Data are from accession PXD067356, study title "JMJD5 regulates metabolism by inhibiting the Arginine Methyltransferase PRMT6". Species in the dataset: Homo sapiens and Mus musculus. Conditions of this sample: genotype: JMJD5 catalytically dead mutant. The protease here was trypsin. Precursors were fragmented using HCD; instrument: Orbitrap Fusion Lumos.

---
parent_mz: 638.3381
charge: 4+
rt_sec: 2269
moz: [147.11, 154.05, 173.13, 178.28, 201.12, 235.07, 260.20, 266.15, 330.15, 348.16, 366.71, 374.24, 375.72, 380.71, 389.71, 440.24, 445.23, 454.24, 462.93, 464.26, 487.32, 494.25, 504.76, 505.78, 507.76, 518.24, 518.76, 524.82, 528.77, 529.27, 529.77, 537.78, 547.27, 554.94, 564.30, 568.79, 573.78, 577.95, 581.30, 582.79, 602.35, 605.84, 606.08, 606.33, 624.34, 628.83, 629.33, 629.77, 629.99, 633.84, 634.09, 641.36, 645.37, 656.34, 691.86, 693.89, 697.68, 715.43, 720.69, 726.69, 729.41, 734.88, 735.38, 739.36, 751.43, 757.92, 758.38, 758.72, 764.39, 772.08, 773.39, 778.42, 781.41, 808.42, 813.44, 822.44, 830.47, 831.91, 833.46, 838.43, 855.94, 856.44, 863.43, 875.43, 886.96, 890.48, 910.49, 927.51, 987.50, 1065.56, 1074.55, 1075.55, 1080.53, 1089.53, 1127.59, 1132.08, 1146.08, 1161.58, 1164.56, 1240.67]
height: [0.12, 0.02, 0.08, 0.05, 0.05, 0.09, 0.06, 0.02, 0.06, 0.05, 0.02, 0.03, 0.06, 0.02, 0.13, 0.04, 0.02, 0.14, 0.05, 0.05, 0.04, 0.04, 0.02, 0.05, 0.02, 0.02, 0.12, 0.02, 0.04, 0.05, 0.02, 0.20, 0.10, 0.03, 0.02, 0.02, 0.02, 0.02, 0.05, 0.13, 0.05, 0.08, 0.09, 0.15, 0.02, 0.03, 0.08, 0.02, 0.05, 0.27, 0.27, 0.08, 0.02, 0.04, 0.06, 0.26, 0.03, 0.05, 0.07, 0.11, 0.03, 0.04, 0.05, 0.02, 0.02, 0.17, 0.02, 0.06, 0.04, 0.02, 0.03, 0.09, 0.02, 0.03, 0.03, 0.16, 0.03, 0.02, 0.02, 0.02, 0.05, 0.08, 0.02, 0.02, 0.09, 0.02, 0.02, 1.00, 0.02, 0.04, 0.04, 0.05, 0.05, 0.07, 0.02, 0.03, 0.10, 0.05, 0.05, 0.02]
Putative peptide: EIRLEHEEGAPC(cam)TAIREVSLLK, near certain
Elemental formula: C109H184N32O36S; Matched intensity: 47%; Bonds covered: 12 of 21; Residues whose order the peaks leave open: I2-E5, C12-V18
Explained peaks:
147.11 → y_1
173.13 → int. SL-CO
201.12 → int. SL
260.20 → y_2
380.71 → b_6-H2O^2
389.71 → b_6^2
445.23 → b_7-H2O^2
454.24 → b_7^2
462.93 → y_12^3
518.76 → b_8^2
547.27 → b_9^2
573.78 → b_10-H2O^2
582.79 → b_10^2
606.08 → y_21^4
606.33 → y_21^4 M+1
624.34 → b_5-NH3
633.84 → p-H2O^4
634.09 → p-NH3^4
641.36 → b_5
645.37 → y_11^2
693.89 → y_12^2
697.68 → b_18^3
726.69 → b_19^3
729.41 → y_13^2
757.92 → y_14^2
764.39 → b_20^3
778.42 → b_6
813.44 → y_15-H2O^2
822.44 → y_15^2
886.96 → y_16^2
1080.53 → b_19-H2O^2
1089.53 → b_19^2
1146.08 → b_20^2
1164.56 → b_10